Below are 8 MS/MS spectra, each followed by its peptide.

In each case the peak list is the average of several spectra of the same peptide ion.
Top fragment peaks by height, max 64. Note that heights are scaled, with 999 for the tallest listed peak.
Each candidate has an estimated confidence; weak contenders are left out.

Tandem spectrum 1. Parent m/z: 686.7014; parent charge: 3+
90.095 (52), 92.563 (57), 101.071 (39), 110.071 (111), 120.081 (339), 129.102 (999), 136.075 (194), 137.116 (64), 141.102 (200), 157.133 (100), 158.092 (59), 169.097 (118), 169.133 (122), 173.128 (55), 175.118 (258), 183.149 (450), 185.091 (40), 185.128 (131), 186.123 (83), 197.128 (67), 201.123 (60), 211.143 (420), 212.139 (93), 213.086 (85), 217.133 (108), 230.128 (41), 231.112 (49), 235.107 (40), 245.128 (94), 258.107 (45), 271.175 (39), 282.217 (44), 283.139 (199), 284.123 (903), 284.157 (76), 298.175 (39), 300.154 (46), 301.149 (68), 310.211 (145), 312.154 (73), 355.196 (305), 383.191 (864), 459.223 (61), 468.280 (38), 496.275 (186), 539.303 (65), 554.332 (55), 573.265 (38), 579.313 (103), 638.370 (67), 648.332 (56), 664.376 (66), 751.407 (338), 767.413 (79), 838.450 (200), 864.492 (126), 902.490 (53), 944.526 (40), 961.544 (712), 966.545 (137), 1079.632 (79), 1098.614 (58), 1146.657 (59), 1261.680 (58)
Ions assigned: 175.118 -> y1 | 539.303 -> y5 | 638.370 -> y6 | 767.413 -> y7 | 838.450 -> y8 | 966.545 -> y9 | 1079.632 -> y10 | 158.092 -> y1-NH3 | 110.071 -> Imm-H | 120.081 -> Imm-F
Likeliest peptide: IGVPFVDGGVIKAEVVAHGR, carrying a potassium ion in place of a proton (+37.956 Da) at an undetermined site
Probability: 0.90

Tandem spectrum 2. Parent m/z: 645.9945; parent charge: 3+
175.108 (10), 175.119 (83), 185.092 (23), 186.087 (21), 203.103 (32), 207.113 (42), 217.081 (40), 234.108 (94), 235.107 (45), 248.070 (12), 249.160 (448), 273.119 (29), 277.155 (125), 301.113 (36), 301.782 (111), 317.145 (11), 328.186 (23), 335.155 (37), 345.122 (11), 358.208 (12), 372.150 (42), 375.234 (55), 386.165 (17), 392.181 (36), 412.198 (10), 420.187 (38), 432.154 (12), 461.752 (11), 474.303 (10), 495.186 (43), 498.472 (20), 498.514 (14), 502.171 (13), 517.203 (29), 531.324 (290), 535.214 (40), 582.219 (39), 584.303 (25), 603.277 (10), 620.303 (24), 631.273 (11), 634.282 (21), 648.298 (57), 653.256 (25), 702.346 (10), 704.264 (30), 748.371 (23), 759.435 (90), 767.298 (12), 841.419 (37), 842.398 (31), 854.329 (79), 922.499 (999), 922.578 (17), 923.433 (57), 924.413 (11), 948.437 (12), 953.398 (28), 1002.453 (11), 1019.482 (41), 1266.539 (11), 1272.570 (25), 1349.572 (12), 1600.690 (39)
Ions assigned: 175.119 -> y1 | 375.234 -> y3 | 474.303 -> y4 | 531.324 -> y5 | 759.435 -> y7 | 922.499 -> y8 | 461.752 -> y8++ | 386.165 -> b4 | 358.208 -> y3-NH3 | 186.087 -> internal GQ | 249.160 -> internal YL-CO | 277.155 -> internal YL | 392.181 -> internal YLD
Likeliest peptide: AGQEH(+79.97)LVAKYLDGVTVR
Probability: 0.90

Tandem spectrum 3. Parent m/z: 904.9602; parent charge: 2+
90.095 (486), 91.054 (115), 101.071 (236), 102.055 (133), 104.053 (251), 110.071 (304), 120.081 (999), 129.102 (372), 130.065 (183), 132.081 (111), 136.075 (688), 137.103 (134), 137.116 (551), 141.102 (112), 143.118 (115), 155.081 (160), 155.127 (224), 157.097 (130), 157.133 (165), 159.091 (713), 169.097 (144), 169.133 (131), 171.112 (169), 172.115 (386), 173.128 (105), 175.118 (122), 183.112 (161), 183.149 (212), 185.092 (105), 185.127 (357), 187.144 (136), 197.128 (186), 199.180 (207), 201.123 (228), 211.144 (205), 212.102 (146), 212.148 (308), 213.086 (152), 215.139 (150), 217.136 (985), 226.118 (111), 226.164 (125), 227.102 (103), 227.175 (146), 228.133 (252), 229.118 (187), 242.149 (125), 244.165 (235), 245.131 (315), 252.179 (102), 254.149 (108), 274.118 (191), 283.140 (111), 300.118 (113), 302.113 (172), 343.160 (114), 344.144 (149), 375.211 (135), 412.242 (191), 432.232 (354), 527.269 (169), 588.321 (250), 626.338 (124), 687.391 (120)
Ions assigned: 155.127 -> y1 | 226.164 -> y2 | 412.242 -> y3 | 527.269 -> y4 | 626.338 -> y5 | 245.131 -> b2 | 137.116 -> y1-H2O | 217.136 -> a2 | 228.133 -> internal IGG | 104.053 -> Imm-M | 120.081 -> Imm-F | 136.075 -> Imm-Y | 159.091 -> Imm-W
Likeliest peptide: MIIGGFSAYSGVVDWAK(+8.01)
Probability: 0.90

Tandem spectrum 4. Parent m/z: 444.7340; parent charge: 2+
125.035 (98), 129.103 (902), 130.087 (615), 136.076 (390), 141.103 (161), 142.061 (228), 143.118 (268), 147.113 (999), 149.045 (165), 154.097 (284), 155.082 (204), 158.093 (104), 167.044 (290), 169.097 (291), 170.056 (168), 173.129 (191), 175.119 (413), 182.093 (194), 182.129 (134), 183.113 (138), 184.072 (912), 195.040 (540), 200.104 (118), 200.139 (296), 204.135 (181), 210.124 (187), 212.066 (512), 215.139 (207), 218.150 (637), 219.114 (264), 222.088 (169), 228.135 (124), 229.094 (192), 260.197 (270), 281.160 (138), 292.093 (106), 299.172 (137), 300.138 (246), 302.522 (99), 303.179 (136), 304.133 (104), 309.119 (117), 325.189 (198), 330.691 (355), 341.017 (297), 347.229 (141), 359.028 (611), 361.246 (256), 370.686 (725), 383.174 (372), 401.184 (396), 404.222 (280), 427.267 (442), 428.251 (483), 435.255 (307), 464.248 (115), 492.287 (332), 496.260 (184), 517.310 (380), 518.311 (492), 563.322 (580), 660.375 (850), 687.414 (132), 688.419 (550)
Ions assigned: 147.113 -> y1 | 260.197 -> y2 | 361.246 -> y3 | 492.287 -> y4 | 563.322 -> y5 | 660.375 -> y6 | 330.691 -> y6++ | 229.094 -> b2 | 129.103 -> y1-H2O | 130.087 -> y1-NH3 | 212.066 -> b2-NH3 | 309.119 -> b3-NH3 | 300.138 -> internal PAM | 304.133 -> internal AMT | 401.184 -> internal PAMT
Likeliest peptide: NNPAMTIK
Probability: 0.99

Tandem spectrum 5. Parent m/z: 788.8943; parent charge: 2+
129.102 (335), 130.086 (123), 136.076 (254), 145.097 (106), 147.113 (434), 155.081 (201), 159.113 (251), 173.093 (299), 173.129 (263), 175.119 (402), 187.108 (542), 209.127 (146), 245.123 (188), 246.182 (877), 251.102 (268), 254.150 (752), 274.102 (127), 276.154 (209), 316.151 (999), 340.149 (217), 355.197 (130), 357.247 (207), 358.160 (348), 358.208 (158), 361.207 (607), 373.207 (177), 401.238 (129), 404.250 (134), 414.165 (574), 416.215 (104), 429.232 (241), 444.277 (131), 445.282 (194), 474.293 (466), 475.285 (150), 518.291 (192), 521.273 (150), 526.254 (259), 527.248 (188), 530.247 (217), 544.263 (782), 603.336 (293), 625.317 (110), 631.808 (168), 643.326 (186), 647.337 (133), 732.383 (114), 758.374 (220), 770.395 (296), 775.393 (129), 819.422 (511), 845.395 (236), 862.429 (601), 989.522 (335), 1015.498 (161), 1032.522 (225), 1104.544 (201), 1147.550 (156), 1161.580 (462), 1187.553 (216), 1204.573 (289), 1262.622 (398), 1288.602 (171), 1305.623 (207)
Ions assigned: 147.113 -> y1 | 276.154 -> y2 | 404.250 -> y3 | 475.285 -> y4 | 732.383 -> y6 | 819.422 -> y7 | 989.522 -> y9 | 1104.544 -> y10 | 1161.580 -> y11 | 1305.623 -> y12 | 173.093 -> b2 | 416.215 -> b4 | 758.374 -> b8 | 845.395 -> b9 | 129.102 -> y1-H2O | 130.086 -> y1-NH3 | 544.263 -> y10-NH3++ | 1288.602 -> y12-NH3 | 155.081 -> b2-H2O | 254.150 -> b3-H2O | 145.097 -> a2
Likeliest peptide: ATVT(+43.01)GDGLSQEAKEK
Probability: 0.99

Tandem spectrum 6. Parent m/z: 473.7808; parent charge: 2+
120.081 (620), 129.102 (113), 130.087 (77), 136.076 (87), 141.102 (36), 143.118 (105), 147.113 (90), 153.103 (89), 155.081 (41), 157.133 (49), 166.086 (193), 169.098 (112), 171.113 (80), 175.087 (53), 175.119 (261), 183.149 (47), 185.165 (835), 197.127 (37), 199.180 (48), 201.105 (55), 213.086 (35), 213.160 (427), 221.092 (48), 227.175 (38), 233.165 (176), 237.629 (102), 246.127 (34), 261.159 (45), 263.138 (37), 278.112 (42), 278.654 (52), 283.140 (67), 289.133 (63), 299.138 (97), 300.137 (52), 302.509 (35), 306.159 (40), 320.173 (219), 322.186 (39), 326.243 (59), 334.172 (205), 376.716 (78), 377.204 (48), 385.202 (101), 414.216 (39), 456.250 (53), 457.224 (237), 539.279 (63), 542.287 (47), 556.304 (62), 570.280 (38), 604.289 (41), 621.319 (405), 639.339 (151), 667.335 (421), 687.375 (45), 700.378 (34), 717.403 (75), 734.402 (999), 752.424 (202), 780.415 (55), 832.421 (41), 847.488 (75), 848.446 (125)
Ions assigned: 175.119 -> y1 | 306.159 -> y2 | 237.629 -> y4++ | 621.319 -> y5 | 734.402 -> y6 | 847.488 -> y7 | 213.160 -> b2 | 326.243 -> b3 | 289.133 -> y2-NH3 | 457.224 -> y4-NH3 | 604.289 -> y5-NH3 | 185.165 -> a2 | 141.102 -> internal PA-CO | 169.098 -> internal PA | 199.180 -> internal IL-CO | 227.175 -> internal IL | 233.165 -> internal LF-CO | 261.159 -> internal LF | 300.137 -> internal PAM | 120.081 -> Imm-F
Likeliest peptide: VILFPAMR
Probability: 0.99

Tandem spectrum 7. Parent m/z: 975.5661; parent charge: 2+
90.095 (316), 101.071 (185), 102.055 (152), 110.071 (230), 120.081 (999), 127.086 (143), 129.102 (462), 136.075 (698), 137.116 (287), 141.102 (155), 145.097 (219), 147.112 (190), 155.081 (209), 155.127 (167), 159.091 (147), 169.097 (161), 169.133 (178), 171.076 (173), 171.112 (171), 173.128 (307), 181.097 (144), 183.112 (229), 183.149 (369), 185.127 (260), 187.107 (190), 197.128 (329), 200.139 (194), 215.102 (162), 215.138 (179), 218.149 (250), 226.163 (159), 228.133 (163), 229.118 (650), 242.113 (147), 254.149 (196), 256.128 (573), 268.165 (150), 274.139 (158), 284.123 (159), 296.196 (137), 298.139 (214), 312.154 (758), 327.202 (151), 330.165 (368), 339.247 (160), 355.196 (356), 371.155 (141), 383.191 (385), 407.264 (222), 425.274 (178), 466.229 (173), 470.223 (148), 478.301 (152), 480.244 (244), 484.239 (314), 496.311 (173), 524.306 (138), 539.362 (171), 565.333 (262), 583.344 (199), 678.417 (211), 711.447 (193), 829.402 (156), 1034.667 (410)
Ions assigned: 155.127 -> y1 | 226.163 -> y2 | 339.247 -> y3 | 539.362 -> y5 | 711.447 -> y7 | 1034.667 -> y10 | 229.118 -> b2 | 330.165 -> b3 | 137.116 -> y1-H2O | 312.154 -> b3-H2O | 383.191 -> b4-H2O | 484.239 -> b5-H2O | 256.128 -> internal TAT-H2O | 274.139 -> internal TAT | 425.274 -> internal PLIT | 496.311 -> internal PLITA | 583.344 -> internal PLITAS
Likeliest peptide: DITATVDSIPLITASILAK(+8.01)
Probability: 0.90

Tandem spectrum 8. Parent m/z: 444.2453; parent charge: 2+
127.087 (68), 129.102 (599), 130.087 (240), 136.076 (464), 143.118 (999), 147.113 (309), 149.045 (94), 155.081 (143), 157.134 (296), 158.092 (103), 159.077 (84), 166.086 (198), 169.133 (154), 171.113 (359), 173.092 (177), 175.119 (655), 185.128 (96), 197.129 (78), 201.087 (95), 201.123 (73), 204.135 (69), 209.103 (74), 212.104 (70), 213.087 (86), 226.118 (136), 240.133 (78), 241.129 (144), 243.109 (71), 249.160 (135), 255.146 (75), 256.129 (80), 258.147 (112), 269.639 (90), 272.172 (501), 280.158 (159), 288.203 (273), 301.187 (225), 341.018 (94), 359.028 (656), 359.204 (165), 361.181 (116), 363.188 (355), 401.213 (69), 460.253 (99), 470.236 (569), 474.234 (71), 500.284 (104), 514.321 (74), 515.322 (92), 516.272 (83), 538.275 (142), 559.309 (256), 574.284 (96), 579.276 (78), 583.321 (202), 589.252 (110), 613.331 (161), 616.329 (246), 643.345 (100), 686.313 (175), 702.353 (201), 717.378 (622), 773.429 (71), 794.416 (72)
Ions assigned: 147.113 -> y1 | 363.188 -> y3 | 559.309 -> y5 | 280.158 -> y5++ | 616.329 -> y6 | 717.378 -> y7 | 171.113 -> b2 | 129.102 -> y1-H2O | 130.087 -> y1-NH3 | 258.147 -> y2-H2O | 143.118 -> a2 | 256.129 -> internal TGP
Likeliest peptide: AVTGPVSEK
Probability: 0.99

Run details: The origin of the sample is Escherichia coli. MS/MS fragmentation: HCD.